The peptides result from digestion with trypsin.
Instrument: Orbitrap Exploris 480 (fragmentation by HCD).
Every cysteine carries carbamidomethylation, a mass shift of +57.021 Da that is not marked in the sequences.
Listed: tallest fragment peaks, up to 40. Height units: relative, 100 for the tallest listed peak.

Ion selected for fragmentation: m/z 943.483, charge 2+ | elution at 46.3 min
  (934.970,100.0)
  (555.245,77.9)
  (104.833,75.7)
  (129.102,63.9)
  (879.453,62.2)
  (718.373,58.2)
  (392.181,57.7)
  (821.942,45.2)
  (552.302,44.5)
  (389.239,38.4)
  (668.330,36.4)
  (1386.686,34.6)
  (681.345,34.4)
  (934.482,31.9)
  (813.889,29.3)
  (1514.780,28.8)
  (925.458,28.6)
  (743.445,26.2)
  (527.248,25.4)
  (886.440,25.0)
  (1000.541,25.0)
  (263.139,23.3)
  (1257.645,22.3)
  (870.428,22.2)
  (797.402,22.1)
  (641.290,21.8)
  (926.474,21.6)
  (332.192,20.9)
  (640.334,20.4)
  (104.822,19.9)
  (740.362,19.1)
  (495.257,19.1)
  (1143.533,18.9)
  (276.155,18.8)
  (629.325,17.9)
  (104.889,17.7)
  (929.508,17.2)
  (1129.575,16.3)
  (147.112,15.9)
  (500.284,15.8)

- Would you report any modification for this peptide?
  No, there is none to report.

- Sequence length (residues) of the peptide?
  Residues: 17.

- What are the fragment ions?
  y1+ +K (147.112), y7+ (743.445), y9+ +AD (929.508), y10+ +A (1000.541), y11+ +E (1129.575), y12+ +Q (1257.645), y13+ +E (1386.686), y14+ +K (1514.780), y15++ +K (821.942), b4+ (500.284), b5+ +E (629.325), b7+ +QE (886.440), b10+ +AAD (1143.533), b15++ (813.889), b16++ +I (870.428), y1-H2O+ (129.102), b6-NH3+ (740.362), precursor-H2O++ (934.482), precursor-NH3++ (934.970)

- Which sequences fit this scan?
  NEKKEQEAADALNNAIK
Chance of being right: 99%

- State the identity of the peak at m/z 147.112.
  The ion observed at m/z 147.112 is y1+. It represents the last residue (K), charge 1+.

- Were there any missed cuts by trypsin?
  2 found, after K3 and K4.

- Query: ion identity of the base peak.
  Ion precursor-NH3++ is the peak at m/z 934.970: the whole peptide after loss of ammonia.